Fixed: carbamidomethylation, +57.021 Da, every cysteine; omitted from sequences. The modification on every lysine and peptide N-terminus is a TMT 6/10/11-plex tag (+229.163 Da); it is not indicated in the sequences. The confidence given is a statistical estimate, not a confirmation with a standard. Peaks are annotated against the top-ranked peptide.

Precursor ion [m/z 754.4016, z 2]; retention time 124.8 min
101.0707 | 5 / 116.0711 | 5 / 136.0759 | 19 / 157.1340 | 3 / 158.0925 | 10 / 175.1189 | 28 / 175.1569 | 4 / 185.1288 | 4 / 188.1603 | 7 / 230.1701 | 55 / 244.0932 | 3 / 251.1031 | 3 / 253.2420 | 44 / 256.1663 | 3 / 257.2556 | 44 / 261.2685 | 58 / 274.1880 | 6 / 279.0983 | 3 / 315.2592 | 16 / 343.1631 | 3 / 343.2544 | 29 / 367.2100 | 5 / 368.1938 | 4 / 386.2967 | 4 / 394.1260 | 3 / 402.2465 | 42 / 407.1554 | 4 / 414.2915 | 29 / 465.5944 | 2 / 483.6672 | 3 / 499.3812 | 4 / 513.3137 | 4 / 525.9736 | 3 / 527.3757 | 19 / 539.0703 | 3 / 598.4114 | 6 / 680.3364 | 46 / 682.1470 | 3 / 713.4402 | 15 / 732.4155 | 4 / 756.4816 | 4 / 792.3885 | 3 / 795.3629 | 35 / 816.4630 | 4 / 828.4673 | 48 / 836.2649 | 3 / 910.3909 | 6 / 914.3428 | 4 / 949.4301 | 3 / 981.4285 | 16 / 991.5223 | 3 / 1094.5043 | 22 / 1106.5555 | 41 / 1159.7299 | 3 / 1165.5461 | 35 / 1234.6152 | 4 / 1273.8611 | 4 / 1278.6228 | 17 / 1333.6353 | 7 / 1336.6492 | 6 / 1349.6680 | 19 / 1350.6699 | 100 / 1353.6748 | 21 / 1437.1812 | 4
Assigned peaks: 175.1189 (y1) | 274.1880 (y2) | 402.2465 (y3) | 680.3364 (y5) | 795.3629 (y6) | 910.3909 (y7) | 981.4285 (y8) | 1094.5043 (y9) | 1165.5461 (y10) | 343.2544 (b1) | 414.2915 (b2) | 527.3757 (b3) | 598.4114 (b4) | 713.4402 (b5) | 828.4673 (b6) | 991.5223 (b7) | 1106.5555 (b8) | 1234.6152 (b9) | 158.0925 (y1-NH3) | 315.2592 (a1) | 386.2967 (a2) | 499.3812 (a3) | 157.1340 (int. AL-CO) | 185.1288 (int. AL) | 244.0932 (int. DQ) | 251.1031 (int. DY-CO) | 256.1663 (int. ALA) | 279.0983 (int. DY) | 343.1631 (int. DQV) | 394.1260 (int. DDY) | 407.1554 (int. YDQ) | 101.0707 (imm Q) | 136.0759 (imm Y) | 230.1701 (cleaved tag)
Candidate peptides:
  LALADDYDQVR 99%
Mods: only the fixed ones
Formula: C63[13C]4H107N16[15N]O22
Precursor mass error: +0.4 ppm
Matched intensity: 59%
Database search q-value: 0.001
Source protein: V-type proton ATPase subunit (MGAL_10B042945, A0A8B6G7D2)
Residues: 255-265
Order not fixed by the main ion series: none

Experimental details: Sample: Mytilus galloprovincialis. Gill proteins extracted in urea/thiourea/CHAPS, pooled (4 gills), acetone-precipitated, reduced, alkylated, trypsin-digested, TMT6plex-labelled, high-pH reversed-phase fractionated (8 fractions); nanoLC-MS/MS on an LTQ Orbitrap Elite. Experimental condition: run type: fraction series; material: gills; mixed conditions: control, solvent control (acetone) and TDCPP 10 µg/L at 7 and 28 days; extract: high pH reversed-phase peptide fraction; fraction: fraction 2. Proteolysis: trypsin. The spectra were recorded on LTQ Orbitrap Elite.